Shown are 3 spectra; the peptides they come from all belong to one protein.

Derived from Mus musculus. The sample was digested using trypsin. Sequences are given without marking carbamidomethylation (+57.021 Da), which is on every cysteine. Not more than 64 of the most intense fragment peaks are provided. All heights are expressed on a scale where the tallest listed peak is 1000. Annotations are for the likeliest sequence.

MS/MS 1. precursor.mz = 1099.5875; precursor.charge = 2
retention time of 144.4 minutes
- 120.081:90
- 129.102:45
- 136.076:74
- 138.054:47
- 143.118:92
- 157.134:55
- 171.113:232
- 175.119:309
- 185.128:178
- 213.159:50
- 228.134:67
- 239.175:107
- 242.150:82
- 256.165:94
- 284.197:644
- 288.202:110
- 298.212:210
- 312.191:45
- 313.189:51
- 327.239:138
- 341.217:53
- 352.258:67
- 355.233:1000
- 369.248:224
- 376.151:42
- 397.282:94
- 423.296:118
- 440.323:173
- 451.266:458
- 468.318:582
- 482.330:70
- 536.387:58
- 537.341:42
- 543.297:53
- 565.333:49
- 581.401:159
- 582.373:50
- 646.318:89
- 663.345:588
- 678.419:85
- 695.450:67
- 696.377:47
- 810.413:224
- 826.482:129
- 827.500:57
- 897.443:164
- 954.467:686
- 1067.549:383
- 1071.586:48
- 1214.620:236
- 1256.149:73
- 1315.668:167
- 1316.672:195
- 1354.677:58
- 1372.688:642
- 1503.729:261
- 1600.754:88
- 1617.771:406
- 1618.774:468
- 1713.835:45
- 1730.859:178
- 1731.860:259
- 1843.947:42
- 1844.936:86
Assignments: 175.119: y1; 288.202: y2; 451.266: y3; 663.345: y5; 810.413: y6; 897.443: y7; 954.467: y8; 1067.549: y9; 1214.620: y10; 1315.668: y11; 1372.688: y12; 1503.729: y13; 1617.771: y14; 1730.859: y15; 1843.947: y16; 171.113: b2; 284.197: b3; 355.233: b4; 468.318: b5; 581.401: b6; 695.450: b7; 826.482: b8; 646.318: y5-NH3; 1354.677: y12-H2O; 1600.754: y14-NH3; 1713.835: y15-NH3; 678.419: b7-NH3; 143.118: a2; 327.239: a4; 440.323: a5; 157.134: int IA-CO; 185.128: int IA; 213.159: int VI; 228.134: int LN; 298.212: int IAL; 341.217: int LLN; 376.151: int PDY; 397.282: int VIAL; 120.081: Imm-F; 136.076: Imm-Y; 1316.672: y11 isotope; 1618.774: y14 isotope; 1731.860: y15 isotope; 1844.936: y16 isotope
Rank 1: AVIALLNMGTFLGSFPDYIR
Estimated confidence: 0.99

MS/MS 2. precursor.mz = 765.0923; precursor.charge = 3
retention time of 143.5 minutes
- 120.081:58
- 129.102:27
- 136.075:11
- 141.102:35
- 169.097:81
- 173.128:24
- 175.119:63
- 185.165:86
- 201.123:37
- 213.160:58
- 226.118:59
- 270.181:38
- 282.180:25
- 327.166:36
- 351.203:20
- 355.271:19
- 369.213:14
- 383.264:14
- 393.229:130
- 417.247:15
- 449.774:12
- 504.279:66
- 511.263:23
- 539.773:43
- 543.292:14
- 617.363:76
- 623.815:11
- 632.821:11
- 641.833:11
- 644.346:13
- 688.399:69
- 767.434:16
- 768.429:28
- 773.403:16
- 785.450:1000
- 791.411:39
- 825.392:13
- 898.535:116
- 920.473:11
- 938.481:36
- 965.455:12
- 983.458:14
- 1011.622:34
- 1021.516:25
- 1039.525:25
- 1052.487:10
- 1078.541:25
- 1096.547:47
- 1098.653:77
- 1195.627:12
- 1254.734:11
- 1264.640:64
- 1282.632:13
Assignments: 175.119: y1; 417.247: y3; 504.279: y4; 617.363: y5; 688.399: y6; 785.450: y7; 393.229: y7^2; 898.535: y8; 449.774: y8^2; 1011.622: y9; 1098.653: y10; 1254.734: y12; 213.160: b2; 270.181: b3; 383.264: b4; 543.292: b5; 644.346: b6; 791.411: b7; 938.481: b8; 1039.525: b9; 1096.547: b10; 1195.627: b11; 767.434: y7-H2O; 768.429: y7-NH3; 773.403: b7-H2O; 920.473: b8-H2O; 1021.516: b9-H2O; 1078.541: b10-H2O; 1264.640: b12-H2O; 185.165: a2; 355.271: a4; 141.102: int PA-CO; 169.097: int PA; 173.128: int SL-CO; 201.123: int SL; 282.180: int LPA; 369.213: int PAIS; 120.081: Imm-F
Rank 1: IVGLCTFFTGVSLLPAISIER
Estimated confidence: 0.99

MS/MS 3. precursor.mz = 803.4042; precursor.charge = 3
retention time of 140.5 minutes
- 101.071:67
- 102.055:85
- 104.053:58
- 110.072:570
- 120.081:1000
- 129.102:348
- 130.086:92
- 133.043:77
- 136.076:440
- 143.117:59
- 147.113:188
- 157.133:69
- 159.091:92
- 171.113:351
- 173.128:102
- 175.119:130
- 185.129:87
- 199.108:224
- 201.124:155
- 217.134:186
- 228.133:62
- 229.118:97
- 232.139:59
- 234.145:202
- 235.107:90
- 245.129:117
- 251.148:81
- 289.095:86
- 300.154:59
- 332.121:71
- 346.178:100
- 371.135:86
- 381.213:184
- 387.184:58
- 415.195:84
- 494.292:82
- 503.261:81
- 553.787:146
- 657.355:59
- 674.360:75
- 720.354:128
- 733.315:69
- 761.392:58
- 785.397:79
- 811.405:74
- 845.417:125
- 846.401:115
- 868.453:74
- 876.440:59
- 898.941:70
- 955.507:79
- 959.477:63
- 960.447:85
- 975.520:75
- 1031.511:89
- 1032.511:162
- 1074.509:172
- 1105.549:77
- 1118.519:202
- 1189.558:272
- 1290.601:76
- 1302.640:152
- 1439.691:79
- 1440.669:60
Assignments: 147.113: y1; 234.145: y2; 381.213: y3; 494.292: y4; 657.355: y5; 845.417: y7; 960.447: y8; 1118.519: y10; 1189.558: y11; 1302.640: y12; 1439.691: y13; 720.354: y13^2; 1105.549: y19^2; 199.108: b2; 346.178: b3; 553.787: b9^2; 129.102: y1-H2O; 130.086: y1-NH3; 415.195: b4-H2O; 171.113: a2; 157.133: int LA-CO; 173.128: int SI-CO; 185.129: int LA; 201.124: int SI; 217.134: int PF-CO; 235.107: int FS; 245.129: int PF; 251.148: int LH; 104.053: Imm-M; 110.072: Imm-H; 120.081: Imm-F; 136.076: Imm-Y
Rank 1: TPFSIYFLHLASADGMYLFSK
Estimated confidence: 0.99

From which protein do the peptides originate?
Mas-related G-protein coupled receptor member F (Mrgprf, Q8VCJ6).

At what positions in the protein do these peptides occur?
TPFSIYFLHLASADGMYLFSK (76-96), AVIALLNMGTFLGSFPDYIR (97-116), IVGLCTFFTGVSLLPAISIER (121-141).

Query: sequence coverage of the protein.
18% of the protein: 62 of 343 residues.